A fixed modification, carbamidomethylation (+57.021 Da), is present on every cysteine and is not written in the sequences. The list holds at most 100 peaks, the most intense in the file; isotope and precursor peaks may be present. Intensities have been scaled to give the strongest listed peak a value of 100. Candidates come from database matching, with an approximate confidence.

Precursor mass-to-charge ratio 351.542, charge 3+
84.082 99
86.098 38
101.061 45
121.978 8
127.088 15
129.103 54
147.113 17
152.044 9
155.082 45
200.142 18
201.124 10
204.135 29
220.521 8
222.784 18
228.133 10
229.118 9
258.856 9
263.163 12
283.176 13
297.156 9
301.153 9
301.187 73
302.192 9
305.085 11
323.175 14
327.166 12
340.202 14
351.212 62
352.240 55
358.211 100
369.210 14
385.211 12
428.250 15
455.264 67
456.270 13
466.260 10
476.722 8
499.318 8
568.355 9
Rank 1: AKDLVAPGPGK (99%)
Elemental formula: C47H81N13O14 | Theoretical neutral mass: 1051.6026 Da | Matched intensity: 67% | Observed mass: 1051.604 Da
Explained peaks:
  84.082 immonium K-17
  86.098 immonium L/I
  127.088 internal-PG-28
  129.103 y1-18
  147.113 y1
  155.082 internal-PG
  200.142 b2
  201.124 internal-DL-28
  204.135 y2
  228.133 y5^2
  229.118 internal-DL
  283.176 y3-18
  297.156 b3-18
  301.187 y3
  302.192 y3 isotope
  340.202 y4-18
  358.211 y4
  428.250 b4
  455.264 y5
  456.270 y5 isotope

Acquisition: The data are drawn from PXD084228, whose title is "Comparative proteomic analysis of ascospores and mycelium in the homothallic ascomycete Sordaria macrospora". The sample originates from Sordaria macrospora. The protease here was trypsin. Spectra were acquired by HCD fragmentation; the instrument was Q Exactive HF.